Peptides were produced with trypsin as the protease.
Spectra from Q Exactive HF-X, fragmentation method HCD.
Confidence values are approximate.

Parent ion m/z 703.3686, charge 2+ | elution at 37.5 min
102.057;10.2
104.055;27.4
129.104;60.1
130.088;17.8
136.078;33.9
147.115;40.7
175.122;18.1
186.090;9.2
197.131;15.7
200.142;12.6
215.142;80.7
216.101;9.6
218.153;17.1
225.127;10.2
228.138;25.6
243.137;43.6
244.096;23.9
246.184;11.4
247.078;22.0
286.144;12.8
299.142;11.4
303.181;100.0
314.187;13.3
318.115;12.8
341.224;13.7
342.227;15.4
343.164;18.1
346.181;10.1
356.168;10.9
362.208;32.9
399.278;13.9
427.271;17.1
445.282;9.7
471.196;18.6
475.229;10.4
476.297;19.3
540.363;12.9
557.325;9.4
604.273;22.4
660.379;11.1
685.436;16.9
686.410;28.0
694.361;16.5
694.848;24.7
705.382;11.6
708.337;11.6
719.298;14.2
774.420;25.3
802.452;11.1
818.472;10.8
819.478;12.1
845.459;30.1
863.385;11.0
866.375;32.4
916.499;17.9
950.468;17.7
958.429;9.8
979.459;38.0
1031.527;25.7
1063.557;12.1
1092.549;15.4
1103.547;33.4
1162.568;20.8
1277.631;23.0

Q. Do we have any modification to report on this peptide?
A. No, there is none to report.

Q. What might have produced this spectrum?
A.
#1 KGQILFDEGDQR (99%)

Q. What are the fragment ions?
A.
* 102.057 = E immonium
* 175.122 = y1
* 303.181 = y2
* 314.187 = b3
* 399.278 = a4
* 427.271 = b4
* 475.229 = y4
* 540.363 = b5
* 604.273 = y5
* 694.361 = precursor-H2O++
* 694.848 = precursor-NH3++
* 719.298 = y6
* 802.452 = b7
* 866.375 = y7
* 979.459 = y8
* 1092.549 = y9
* 1103.547 = b10
* 1277.631 = y11